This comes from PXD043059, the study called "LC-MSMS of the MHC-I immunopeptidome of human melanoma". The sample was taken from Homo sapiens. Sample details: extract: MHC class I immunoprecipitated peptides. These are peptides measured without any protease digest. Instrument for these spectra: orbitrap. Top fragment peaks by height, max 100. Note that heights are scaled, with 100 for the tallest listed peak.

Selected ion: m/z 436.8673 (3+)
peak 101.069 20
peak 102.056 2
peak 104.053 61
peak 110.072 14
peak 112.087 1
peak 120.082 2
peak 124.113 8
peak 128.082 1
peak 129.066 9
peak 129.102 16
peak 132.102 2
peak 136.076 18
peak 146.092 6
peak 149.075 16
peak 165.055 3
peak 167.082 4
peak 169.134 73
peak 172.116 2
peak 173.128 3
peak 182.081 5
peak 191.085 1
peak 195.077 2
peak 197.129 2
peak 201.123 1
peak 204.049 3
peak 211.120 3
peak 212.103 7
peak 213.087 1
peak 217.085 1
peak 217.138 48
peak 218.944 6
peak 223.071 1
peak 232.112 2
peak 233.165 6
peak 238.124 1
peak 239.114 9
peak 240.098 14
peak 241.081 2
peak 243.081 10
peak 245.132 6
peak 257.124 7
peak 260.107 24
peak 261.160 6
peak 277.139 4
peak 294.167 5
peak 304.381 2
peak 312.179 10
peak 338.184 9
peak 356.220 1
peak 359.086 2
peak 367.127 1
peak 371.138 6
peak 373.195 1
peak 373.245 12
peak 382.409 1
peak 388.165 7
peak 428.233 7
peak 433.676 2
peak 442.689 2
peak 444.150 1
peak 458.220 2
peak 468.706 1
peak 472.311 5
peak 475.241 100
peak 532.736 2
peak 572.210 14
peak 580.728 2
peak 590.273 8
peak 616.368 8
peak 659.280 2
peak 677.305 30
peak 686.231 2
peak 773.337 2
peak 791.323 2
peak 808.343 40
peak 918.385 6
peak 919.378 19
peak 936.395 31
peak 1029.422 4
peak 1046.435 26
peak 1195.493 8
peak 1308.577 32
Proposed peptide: IMQQMSDHRY 99%
Modifications: none; Elemental formula: C54H85N17O17S2; Calculated monoisotopic mass: 1307.5751 Da; Mass error: +3.8 ppm; Intensity explained: 57%; Cleavages seen: 9 of 9; Source protein: N(G),N(G)-dimethylarginine dimethylaminohydrolase 1 (DDAH1, O94760); Location: 200-209; Organism: Homo sapiens; Order taken from the database: none
Fragment annotation: [(104.053, "Imm-M"), (110.072, "Imm-H"), (112.087, "Imm-R-NH3"), (136.076, "Imm-Y"), (182.081, "y1"), (217.138, "a2"), (232.112, "int. MQ-CO"), (238.124, "y3 2+"), (245.132, "b2"), (257.124, "int. QQ"), (260.107, "int. MQ"), (294.167, "int. HR"), (338.184, "y2"), (373.195, "b3"), (388.165, "int. MQQ"), (458.220, "y3-NH3"), (468.706, "y7 2+"), (475.241, "y3"), (532.736, "y8 2+"), (590.273, "y4"), (659.280, "y5-H2O"), (677.305, "y5"), (791.323, "y6-NH3"), (808.343, "y6"), (918.385, "y7-H2O"), (919.378, "y7-NH3"), (936.395, "y7"), (1046.435, "y8-H2O"), (1195.493, "y9")]